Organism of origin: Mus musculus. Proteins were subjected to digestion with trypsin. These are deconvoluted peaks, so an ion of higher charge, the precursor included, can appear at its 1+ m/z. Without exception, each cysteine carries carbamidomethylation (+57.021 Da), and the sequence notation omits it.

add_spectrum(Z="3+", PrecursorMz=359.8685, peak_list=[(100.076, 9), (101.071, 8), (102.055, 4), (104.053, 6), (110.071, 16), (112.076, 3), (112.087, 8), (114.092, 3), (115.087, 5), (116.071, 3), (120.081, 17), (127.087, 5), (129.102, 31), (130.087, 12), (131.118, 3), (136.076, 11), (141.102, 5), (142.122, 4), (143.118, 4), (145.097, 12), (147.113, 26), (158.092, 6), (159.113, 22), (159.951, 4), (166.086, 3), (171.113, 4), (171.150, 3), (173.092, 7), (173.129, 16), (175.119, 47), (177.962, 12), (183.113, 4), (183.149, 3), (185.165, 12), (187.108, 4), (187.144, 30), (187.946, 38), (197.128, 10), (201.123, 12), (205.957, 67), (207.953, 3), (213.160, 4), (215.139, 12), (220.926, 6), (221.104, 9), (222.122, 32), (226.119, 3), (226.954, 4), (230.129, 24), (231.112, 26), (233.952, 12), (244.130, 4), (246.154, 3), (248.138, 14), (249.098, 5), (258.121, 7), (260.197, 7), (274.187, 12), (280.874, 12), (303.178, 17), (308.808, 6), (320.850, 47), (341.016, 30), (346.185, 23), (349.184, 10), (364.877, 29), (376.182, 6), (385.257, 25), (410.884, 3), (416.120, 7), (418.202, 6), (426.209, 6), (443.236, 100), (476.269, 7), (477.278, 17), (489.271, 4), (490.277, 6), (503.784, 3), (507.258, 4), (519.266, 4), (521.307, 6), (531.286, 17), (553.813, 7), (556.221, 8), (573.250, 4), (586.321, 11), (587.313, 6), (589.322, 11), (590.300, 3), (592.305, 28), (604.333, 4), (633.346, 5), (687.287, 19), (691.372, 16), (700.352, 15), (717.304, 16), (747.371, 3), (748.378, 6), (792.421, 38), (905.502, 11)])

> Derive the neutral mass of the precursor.
1076.584 Da [(m/z − 1.00728) × 3].

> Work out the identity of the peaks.
imm R-NH3 112.087
a2 145.097
y1-NH3 158.092
b2 173.092
y1 175.119
y3 349.184
b9-H2O++ 443.236
y4 477.278
y9++ 503.784
y5 592.305
y6 691.372
y7 792.421
y8 905.502

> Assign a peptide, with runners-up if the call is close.
  ATLTVDKSSR 0.99

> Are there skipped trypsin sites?
Cleavage did not occur after K7; the total is 1.